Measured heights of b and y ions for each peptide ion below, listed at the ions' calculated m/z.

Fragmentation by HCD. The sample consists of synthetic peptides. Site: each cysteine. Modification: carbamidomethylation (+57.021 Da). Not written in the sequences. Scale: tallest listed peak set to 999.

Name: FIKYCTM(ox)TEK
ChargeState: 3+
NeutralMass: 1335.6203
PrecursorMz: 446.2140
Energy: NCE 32
mass_to_charge: [147.113,261.160,276.155,377.203,524.238,538.741,552.318,595.283,625.286,785.317,948.380,1076.475]
y: [460,140,130,320,150,999,90,280,260,370,939,50]
label: ["y1","b2","y2","y3","y4","y8 2+","b4","y9 2+","y5","y6","y7","y8"]

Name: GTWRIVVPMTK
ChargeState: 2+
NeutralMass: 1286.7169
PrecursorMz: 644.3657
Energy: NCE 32
mass_to_charge: [147.113,159.076,248.160,357.208,379.201,406.742,455.269,476.254,501.257,520.789,571.313,575.322,614.341,674.391,713.409,787.475,812.478,1040.571,1141.619]
y: [350,10,549,20,40,30,180,679,40,20,20,90,40,20,200,30,999,400,170]
label: ["y1","b2","y2","b6 2+","y3","b7 2+","b8 2+","y4","b4","b9 2+","b10 2+","y5","b5","y6","b6","y7","b7","b9","b10"]

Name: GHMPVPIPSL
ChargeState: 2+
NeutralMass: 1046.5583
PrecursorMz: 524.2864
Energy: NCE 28
mass_to_charge: [132.102,195.088,219.134,310.155,316.187,326.128,366.697,415.223,423.181,522.249,526.324,619.302,732.386,916.471]
y: [20,60,70,90,999,200,20,30,20,190,30,40,659,20]
label: ["y1","b2","y2","b6 2+","y3","b3","b7 2+","b8 2+","b4","b5","y5","b6","b7","b9"]

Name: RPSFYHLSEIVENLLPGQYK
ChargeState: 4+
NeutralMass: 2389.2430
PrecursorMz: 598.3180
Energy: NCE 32
mass_to_charge: [147.113,296.658,310.176,330.171,394.696,438.235,451.238,494.754,495.256,559.275,562.626,592.309,615.817,665.351,705.393,729.872,786.894,788.384,818.477,843.436,901.468,932.520,988.500,1117.542,1230.627]
y: [30,150,40,10,30,20,30,30,90,380,30,999,460,260,110,380,470,110,10,120,40,10,10,30,30]
label: ["y1","y5 2+","y2","b8 3+","b6 2+","y3","b7 2+","b8 2+","y4","b9 2+","b14 3+","y5","b10 2+","b11 2+","y6","b12 2+","b13 2+","b6","y7","b14 2+","b7","y8","b8","b9","b10"]

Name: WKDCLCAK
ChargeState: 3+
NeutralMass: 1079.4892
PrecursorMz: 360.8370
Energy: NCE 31
mass_to_charge: [147.113,158.094,218.150,378.181,430.208,447.712,491.265,651.295,766.322]
y: [646,59,411,999,88,353,264,294,529]
label: ["y1","b2 2+","y2","y3","b3","y7 2+","y4","y5","y6"]

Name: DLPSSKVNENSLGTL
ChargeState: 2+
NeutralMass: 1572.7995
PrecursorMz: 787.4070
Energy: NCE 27
mass_to_charge: [132.102,229.118,233.150,290.171,326.171,403.255,413.203,490.287,500.235,542.767,586.283,604.330,624.825,628.330,642.825,671.336,673.352,721.860,727.398,733.373,841.441,847.416,970.484,1074.579,1084.527,1161.611,1171.559,1248.643,1284.643,1341.664,1345.696]
y: [120,270,410,190,30,50,20,50,20,30,240,40,20,40,20,80,999,100,130,20,80,30,110,30,90,50,140,60,110,60,130]
label: ["y1","b2","y2","y3","b3","y4","b4","y5","b5","b10 2+","b11 2+","y6","y12 2+","b6","b12 2+","b13 2+","y13 2+","b14 2+","b7","y7","b8","y8","b9","y10","b10","y11","b11","y12","b12","b13","y13"]